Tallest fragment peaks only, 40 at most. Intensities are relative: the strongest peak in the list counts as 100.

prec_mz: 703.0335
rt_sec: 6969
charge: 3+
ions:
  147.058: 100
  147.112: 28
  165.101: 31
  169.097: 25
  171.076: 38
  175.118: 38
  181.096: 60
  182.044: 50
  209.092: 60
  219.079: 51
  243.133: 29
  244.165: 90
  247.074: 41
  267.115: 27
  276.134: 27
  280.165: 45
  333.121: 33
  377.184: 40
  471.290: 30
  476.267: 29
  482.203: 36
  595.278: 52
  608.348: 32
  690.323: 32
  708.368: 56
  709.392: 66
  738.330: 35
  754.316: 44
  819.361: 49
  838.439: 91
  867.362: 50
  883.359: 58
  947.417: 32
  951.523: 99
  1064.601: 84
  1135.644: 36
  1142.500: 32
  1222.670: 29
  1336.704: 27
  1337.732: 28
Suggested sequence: EPVC[Propionamide]SALNSAILETHNLPK
Reliability: 70%
Not ruled out: n/a
Peak identities: 147.112 is y1 | 209.092 is b2-H2O | 243.133 is internal LE | 244.165 is y2 | 333.121 is internal C[Propionamide]SA | 471.290 is y4 | 476.267 is y8++ | 482.203 is b4-H2O | 608.348 is y5 | 709.392 is y6 | 838.439 is y7 | 951.523 is y8 | 1064.601 is y9 | 1135.644 is y10 | 1222.670 is y11 | 1336.704 is y12

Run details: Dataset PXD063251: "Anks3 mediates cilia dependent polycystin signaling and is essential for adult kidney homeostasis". Sample source (organism): Mus musculus. Sample conditions: strain: Pkd1 flox/flox; Pax8rtTA; TetOCre; material: primary kidney cell culture; extract: anti-Anks3 immunoprecipitate, 75 kDa gel band. Cleavage enzyme: trypsin. The instrument was Q Exactive Plus.